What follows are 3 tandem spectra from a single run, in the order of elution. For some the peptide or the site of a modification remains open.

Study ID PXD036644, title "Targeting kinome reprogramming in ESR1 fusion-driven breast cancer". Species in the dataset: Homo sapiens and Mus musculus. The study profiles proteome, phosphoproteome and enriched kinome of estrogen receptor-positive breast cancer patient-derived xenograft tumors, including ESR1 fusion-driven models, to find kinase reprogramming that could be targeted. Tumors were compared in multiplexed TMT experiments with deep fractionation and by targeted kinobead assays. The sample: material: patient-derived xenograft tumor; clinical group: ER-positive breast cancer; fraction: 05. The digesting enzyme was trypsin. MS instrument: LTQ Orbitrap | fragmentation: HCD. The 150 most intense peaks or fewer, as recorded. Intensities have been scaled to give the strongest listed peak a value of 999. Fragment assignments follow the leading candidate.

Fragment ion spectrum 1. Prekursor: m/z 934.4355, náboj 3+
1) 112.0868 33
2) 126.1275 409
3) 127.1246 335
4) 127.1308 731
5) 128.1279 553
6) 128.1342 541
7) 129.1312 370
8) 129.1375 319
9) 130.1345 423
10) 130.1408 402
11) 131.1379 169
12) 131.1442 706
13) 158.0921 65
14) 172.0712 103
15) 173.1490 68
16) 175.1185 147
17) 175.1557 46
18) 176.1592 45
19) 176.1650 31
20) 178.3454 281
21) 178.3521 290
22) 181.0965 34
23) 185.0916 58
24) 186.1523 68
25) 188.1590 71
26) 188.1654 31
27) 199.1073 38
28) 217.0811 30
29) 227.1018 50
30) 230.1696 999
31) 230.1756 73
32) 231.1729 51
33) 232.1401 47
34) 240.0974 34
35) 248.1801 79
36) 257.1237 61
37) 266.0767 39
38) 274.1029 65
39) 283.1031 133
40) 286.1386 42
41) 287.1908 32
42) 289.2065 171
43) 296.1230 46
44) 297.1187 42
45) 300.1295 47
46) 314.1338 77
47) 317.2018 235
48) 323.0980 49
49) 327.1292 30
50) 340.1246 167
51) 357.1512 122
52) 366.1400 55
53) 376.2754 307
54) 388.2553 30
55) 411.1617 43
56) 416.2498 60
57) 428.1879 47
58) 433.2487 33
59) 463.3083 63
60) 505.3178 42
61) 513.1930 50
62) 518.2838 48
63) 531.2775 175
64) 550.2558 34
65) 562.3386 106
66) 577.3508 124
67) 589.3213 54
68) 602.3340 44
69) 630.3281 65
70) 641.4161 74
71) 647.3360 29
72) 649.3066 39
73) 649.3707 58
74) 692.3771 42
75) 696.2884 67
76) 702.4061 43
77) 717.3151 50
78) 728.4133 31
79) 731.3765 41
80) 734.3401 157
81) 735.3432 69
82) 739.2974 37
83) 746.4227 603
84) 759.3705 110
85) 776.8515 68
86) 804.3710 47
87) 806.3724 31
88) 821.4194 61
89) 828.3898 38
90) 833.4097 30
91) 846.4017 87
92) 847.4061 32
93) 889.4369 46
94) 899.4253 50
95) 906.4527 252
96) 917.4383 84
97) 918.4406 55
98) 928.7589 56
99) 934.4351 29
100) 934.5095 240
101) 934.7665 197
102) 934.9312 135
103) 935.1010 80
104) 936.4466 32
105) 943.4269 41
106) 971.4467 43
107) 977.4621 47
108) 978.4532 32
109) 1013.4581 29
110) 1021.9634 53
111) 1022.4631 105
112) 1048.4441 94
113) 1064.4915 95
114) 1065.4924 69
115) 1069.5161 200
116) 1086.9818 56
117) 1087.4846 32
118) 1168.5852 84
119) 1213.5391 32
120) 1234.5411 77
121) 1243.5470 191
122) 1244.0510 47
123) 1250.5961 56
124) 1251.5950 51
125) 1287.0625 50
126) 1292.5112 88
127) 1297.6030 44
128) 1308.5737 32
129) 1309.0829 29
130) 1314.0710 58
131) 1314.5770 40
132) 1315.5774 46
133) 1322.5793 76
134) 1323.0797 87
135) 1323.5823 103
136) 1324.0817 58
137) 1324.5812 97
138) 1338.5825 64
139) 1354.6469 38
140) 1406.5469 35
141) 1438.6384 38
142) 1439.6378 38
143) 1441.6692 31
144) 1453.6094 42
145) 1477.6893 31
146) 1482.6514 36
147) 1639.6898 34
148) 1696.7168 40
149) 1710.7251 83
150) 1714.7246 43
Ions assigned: y1 +R (175.1185); y2 +G (232.1401); y6 (550.2558); y8 +PS (734.3401); y9 +V (833.4097); y11 +GS (977.4621); y12 +S (1064.4915); y14 +SV (1250.5961); y21++ (978.4532); y22++ +S (1021.9634); b1 +[TMT6plex]-S (317.2018); b4 +PSE (630.3281); b5 +E (759.3705); b6 +S (846.4017); b7 +A (917.4383); y1-NH3 (158.0921); y8-NH3 (717.3151); y22-NH3++ (1013.4581); y26-NH3++ (1234.5411); b6-H2O (828.3898); b7-H2O (899.4253); a1 (289.2065); a4 (602.3340); a5 (731.3765); p-NH3+++ (928.7589); p+++ (934.4351); immonium R-NH3 (112.0868); intact tag (230.1696); reporter ion (126.1275); reporter ion (127.1246); reporter ion (127.1308); reporter ion (128.1279); reporter ion (128.1342); reporter ion (129.1312); reporter ion (129.1375); reporter ion (130.1345); reporter ion (130.1408); reporter ion (131.1379); reporter ion (131.1442); intact tag 13C (231.1729); y8 13C (735.3432); b6 13C (847.4061); b7 13C (918.4406); y22++ 13C (1022.4631); y12 13C (1065.4924); y14 13C (1251.5950)
Matches: {"[TMT6plex]-SPSEESAPTTSPESVSGSVPSSGSSGR + a sodium ion in place of a proton (+21.982 Da) (site open)": "40%"}
Precursor neutral mass: 2800.285 Da

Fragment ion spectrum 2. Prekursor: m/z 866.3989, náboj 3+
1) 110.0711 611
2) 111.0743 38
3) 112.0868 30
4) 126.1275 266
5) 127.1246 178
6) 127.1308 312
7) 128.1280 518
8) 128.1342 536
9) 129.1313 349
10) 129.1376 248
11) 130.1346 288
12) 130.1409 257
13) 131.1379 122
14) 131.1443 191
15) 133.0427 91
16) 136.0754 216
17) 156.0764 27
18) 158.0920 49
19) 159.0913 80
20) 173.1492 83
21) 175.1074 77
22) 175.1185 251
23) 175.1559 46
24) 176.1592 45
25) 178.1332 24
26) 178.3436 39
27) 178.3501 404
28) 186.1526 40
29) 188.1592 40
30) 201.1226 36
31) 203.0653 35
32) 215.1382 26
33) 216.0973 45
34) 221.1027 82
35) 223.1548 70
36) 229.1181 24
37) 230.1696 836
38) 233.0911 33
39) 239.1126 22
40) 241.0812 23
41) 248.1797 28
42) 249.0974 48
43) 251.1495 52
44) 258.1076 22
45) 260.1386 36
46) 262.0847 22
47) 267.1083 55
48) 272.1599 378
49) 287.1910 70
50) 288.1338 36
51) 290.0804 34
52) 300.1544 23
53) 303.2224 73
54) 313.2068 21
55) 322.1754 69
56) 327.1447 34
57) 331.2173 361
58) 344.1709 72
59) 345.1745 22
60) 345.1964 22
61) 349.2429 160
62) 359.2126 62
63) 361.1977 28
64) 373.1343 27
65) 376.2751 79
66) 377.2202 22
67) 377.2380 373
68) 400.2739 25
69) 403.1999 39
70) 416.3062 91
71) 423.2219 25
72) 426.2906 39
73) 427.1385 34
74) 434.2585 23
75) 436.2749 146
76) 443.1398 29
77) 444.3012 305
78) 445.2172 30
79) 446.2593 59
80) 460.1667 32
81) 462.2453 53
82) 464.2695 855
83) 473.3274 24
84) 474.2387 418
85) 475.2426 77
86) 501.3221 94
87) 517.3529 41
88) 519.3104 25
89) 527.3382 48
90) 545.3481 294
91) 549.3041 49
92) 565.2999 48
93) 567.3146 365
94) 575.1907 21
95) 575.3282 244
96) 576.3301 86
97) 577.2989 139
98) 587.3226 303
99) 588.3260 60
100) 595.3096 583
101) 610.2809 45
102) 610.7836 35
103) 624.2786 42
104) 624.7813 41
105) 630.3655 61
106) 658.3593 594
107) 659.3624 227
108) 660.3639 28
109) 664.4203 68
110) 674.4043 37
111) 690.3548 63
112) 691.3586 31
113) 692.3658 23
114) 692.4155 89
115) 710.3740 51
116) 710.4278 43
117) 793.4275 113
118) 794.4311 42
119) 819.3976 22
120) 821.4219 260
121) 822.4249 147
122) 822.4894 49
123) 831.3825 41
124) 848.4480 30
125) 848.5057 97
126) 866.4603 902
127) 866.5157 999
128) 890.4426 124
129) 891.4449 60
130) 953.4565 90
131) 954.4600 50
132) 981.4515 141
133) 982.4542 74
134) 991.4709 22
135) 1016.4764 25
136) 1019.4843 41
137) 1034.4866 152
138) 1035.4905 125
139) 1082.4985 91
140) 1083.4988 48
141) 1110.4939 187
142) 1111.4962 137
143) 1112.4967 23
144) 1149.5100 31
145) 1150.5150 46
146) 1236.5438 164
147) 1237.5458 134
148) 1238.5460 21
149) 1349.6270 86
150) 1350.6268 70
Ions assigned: y1 +R (175.1185); y2 +W (361.1977); y3 +T (462.2453); y4 +I (575.3282); y5 +D (690.3548); y6 +E (819.3976); y8 +SQ (1034.4866); y9 +D (1149.5100); y10 +S (1236.5438); y11 +L (1349.6270); b1 +[TMT6plex]-E (359.2126); b2 +D (474.2387); b3 +L (587.3226); b4 +A (658.3593); b5 +Y (821.4219); b6 +C[Carbamidomethyl] (981.4515); b7 +E (1110.4939); b8++ +H (624.2786); y1-NH3 (158.0920); y2-NH3 (344.1709); y3-NH3 (445.2172); y8-H2O (1016.4764); a1 (331.2173); a4 (630.3655); a5 (793.4275); a6 (953.4565); a7 (1082.4985); internal DLA (300.1544); internal QED (373.1343); internal C[Carbamidomethyl]EH (427.1385); internal DSQE (460.1667); immonium H (110.0711); immonium R-NH3 (112.0868); immonium C(cam) (133.0427); immonium Y (136.0754); immonium W (159.0913); intact tag (230.1696); reporter ion (126.1275); reporter ion (127.1246); reporter ion (127.1308); reporter ion (128.1280); reporter ion (128.1342); reporter ion (129.1313); reporter ion (129.1376); reporter ion (130.1346); reporter ion (130.1409); reporter ion (131.1379); reporter ion (131.1443); immonium H 13C (111.0743); y2-NH3 13C (345.1745); b2 13C (475.2426); y4 13C (576.3301); b3 13C (588.3260); b8++ 13C (624.7813); b4 13C (659.3624); b4 13C2 (660.3639); y5 13C (691.3586); y5 13C2 (692.3658); a5 13C (794.4311); b5 13C (822.4249); a6 13C (954.4600); b6 13C (982.4542); y8 13C (1035.4905); a7 13C (1083.4988); b7 13C (1111.4962); b7 13C2 (1112.4967); y9 13C (1150.5150); y10 13C (1237.5458); y10 13C2 (1238.5460); y11 13C (1350.6268)
Matches: {"[TMT6plex]-EDLAYC[Carbamidomethyl]EHLSDSQEDITWR at M+1": "99%"}
Modifications: a TMT 6/10/11-plex tag on the N-terminus and carbamidomethylation on C6
Protein: Bromodomain adjacent to zinc finger domain protein 2A (BAZ2A, Q9UIF9)
Precursor neutral mass: 2596.175 Da (M+1 peak)

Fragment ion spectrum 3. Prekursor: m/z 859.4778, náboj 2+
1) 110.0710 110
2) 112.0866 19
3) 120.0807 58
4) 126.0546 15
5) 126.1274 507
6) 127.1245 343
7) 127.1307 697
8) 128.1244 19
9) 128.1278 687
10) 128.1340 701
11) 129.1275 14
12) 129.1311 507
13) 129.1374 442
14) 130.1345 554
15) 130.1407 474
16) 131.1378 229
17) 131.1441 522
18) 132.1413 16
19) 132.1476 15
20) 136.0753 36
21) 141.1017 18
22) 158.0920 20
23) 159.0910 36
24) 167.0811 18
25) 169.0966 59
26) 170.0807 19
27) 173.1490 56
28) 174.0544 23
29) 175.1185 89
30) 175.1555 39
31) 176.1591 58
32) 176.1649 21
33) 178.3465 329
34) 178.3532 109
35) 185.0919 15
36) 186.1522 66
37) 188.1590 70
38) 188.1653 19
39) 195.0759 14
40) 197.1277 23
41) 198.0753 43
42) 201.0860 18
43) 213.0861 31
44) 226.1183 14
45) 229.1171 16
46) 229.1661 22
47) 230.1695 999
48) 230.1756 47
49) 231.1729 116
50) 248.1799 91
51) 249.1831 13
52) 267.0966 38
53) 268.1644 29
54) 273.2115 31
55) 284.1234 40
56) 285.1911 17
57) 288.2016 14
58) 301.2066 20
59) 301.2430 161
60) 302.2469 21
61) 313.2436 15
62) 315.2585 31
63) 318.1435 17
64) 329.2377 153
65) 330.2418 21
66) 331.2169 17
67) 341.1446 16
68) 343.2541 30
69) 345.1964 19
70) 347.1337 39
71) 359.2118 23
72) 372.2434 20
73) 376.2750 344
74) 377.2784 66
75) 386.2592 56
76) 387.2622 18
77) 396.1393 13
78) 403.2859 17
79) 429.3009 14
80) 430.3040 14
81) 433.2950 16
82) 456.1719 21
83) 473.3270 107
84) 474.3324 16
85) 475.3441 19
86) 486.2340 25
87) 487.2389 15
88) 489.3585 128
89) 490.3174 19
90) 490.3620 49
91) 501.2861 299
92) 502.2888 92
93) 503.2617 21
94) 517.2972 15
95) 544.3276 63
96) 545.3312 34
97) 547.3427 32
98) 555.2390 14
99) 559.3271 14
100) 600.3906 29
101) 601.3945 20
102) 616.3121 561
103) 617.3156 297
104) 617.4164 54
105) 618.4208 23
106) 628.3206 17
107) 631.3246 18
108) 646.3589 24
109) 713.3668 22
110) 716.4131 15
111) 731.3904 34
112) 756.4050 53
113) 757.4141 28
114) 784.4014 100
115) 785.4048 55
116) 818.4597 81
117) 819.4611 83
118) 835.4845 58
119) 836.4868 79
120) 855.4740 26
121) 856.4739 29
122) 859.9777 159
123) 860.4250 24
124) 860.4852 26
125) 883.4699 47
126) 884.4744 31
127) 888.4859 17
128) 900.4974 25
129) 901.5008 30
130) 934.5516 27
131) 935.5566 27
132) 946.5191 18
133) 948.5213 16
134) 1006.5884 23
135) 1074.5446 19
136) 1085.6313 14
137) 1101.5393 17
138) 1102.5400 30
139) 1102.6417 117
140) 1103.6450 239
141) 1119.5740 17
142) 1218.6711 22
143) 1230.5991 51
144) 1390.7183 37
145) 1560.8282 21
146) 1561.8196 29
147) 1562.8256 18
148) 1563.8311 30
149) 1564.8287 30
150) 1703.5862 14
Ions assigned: y1 +K[TMT6plex] (376.2750); y2 +L (489.3585); y3 +Q (617.4164); y4 +W[Dioxidation] (835.4845); y5 +V (934.5516); y7 +PA (1102.6417); b1 +[TMT6plex]-V (329.2377); b2 +G (386.2592); b3 +D (501.2861); b4 +D (616.3121); b5 +P (713.3668); b6 +A (784.4014); b7 +V (883.4699); b8 +W[Dioxidation] (1101.5393); y3-NH3 (600.3906); y4-NH3 (818.4597); a1 (301.2430); a6 (756.4050); a7 (855.4740); internal PAV (268.1644); internal DPA (284.1234); internal PAVW[Dioxidation] (486.2340); immonium W (159.0910); intact tag (230.1695); reporter ion (126.1274); reporter ion (127.1245); reporter ion (127.1307); reporter ion (128.1244); reporter ion (128.1278); reporter ion (128.1340); reporter ion (129.1275); reporter ion (129.1311); reporter ion (129.1374); reporter ion (130.1345); reporter ion (130.1407); reporter ion (131.1378); reporter ion (131.1441); reporter ion 13C (132.1413); reporter ion 13C (132.1476); intact tag 13C (231.1729); a1 13C (302.2469); b1 13C (330.2418); y1 13C (377.2784); b2 13C (387.2622); internal PAVW[Dioxidation] 13C (487.2389); y2 13C (490.3620); b3 13C (502.2888); y3-NH3 13C (601.3945); b4 13C (617.3156); y3 13C (618.4208); a6 13C (757.4141); b6 13C (785.4048); y4-NH3 13C (819.4611); b7 13C (884.4744); y5 13C (935.5566)
Matches: {"[TMT6plex]-VGDDPAVW[Dioxidation]QLK[TMT6plex]": "90%"}
Modifications: a TMT 6/10/11-plex tag on the N-terminus, dioxidation on W8 and a TMT 6/10/11-plex tag on K11
Precursor neutral mass: 1716.941 Da